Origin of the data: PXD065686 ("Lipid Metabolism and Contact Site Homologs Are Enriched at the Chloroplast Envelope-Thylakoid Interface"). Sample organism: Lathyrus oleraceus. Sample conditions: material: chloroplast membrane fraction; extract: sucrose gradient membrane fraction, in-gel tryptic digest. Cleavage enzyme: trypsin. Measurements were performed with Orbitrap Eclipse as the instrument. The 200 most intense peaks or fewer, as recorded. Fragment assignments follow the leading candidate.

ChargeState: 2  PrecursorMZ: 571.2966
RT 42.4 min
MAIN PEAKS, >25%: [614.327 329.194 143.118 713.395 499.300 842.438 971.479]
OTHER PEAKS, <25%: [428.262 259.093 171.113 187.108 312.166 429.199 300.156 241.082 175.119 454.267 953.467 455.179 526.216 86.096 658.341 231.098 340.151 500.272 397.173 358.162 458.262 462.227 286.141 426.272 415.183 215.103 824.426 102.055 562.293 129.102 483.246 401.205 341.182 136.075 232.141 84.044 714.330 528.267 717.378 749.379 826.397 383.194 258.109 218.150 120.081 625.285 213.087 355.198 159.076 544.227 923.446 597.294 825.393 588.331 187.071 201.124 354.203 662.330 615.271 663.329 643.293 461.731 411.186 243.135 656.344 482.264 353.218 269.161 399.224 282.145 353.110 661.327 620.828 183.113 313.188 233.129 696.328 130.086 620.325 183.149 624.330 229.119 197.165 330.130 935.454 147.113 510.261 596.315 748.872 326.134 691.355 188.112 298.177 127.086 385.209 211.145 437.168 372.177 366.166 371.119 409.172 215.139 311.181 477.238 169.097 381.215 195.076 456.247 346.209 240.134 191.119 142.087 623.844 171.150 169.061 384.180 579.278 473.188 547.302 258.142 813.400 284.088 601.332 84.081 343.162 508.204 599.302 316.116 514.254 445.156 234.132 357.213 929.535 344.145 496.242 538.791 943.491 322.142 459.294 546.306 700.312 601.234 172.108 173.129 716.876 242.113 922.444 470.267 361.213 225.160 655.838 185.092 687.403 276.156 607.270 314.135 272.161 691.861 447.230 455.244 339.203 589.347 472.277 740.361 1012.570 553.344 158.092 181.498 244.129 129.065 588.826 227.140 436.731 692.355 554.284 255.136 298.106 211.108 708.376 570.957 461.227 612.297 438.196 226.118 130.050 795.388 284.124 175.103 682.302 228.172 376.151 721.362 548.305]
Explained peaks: 175.119 -> y1 +R, 232.141 -> y2 +G, 329.194 -> y3 +P, 428.262 -> y4 +V, 499.300 -> y5 +A, 614.327 -> y6 +D, 713.395 -> y7 +V, 842.438 -> y8 +E, 971.479 -> y9 +E, 171.113 -> b2 +GI, 300.156 -> b3 +E, 429.199 -> b4 +E, 528.267 -> b5 +V, 643.293 -> b6 +D, 714.330 -> b7 +A, 813.400 -> b8 +V, 158.092 -> y1-17, 311.181 -> y3-18, 312.166 -> y3-17, 596.315 -> y6-18, 597.294 -> y6-17, 824.426 -> y8-18, 953.467 -> y9-18, 477.238 -> y9-18^2, 282.145 -> b3-18, 411.186 -> b4-18, 510.261 -> b5-18, 625.285 -> b6-18, 696.328 -> b7-18, 795.388 -> b8-18, 143.118 -> a2, 272.161 -> a3, 401.205 -> a4, 500.272 -> a5, 562.293 -> prec-18^2, 159.076 -> DA-28 internal, 187.071 -> DA internal, 187.108 -> VD-28 internal, 201.124 -> EV-28 internal, 211.108 -> EV-18 internal, 215.103 -> VD internal, 215.139 -> IE-28 internal, 229.119 -> EV internal, 231.098 -> EE-28 internal, 241.082 -> EE-18 internal, 243.135 -> IE internal, 259.093 -> EE internal, 286.141 -> VDA internal, 326.134 -> EVD-18 internal, 340.151 -> EEV-18 internal, 344.145 -> EVD internal, 358.162 -> EEV internal, 372.177 -> IEE internal, 383.194 -> DAVP internal, 385.209 -> VDAV internal, 415.183 -> EVDA internal, 473.188 -> EEVD internal, 84.044 -> imm E-18, 86.096 -> imm L/I, 102.055 -> imm E, 188.112 -> VD-28 internal M+1
Rank 1: GIEEVDAVPGR [high, 99%]
Mods: none
Formula: C48H80N14O18
Mass error: +1.0 ppm
Matched intensity: 77%
Cleavages seen: 9 of 10
Protein match: UDP-N-acetylmuramoyl-L-alanyl-D-glutamate--2,6-diaminopimelate ligase MurE homolog, chloroplastic (KIW84_070875, A0A9D4ZSV2)
Taxon: Pisum sativum
Neutral mass: 1140.579 Da
Order taken from the database: G1-I2